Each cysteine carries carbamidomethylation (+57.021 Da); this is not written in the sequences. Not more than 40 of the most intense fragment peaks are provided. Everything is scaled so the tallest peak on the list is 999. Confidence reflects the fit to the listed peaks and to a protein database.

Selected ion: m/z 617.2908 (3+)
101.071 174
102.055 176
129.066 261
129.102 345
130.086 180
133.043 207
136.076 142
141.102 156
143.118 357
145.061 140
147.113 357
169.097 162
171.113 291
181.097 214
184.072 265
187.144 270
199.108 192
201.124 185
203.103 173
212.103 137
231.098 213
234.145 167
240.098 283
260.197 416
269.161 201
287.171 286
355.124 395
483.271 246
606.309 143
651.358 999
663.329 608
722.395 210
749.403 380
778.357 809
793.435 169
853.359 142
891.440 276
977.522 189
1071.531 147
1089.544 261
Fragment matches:
147.113,y1
260.197,y2
606.309,y6
663.329,y7
778.357,y8
891.440,y9
1089.544,y11
145.061,b2
129.102,y1-H2O
130.086,y1-NH3
1071.531,y11-H2O
184.072,b3-H2O
133.043,imm(C(cam))
First choice: GSGIANTCPTLDGGSSDIK
Estimated confidence: 90%
Other contenders: none in contention
Modified residues: only the fixed ones
Molecular formula: C74H124N22O31S
Calculated mass: 1848.8524 Da
Matched intensity: 38%
Bond coverage: 8 of 18
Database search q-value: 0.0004
Species: Chlorella vulgaris
Observed mass: 1848.851 Da
Stretches of unproven order: G1-S2, G3-C8, P9-T10, G14-D17

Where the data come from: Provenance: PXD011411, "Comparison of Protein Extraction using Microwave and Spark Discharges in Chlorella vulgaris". The sample was taken from Chlorella vulgaris. Sample conditions: material: whole cells; treatment: spark discharge; extract: pellet; time: directly processed. Cleavage enzyme: trypsin. MS/MS on Q Exactive, fragmentation by HCD.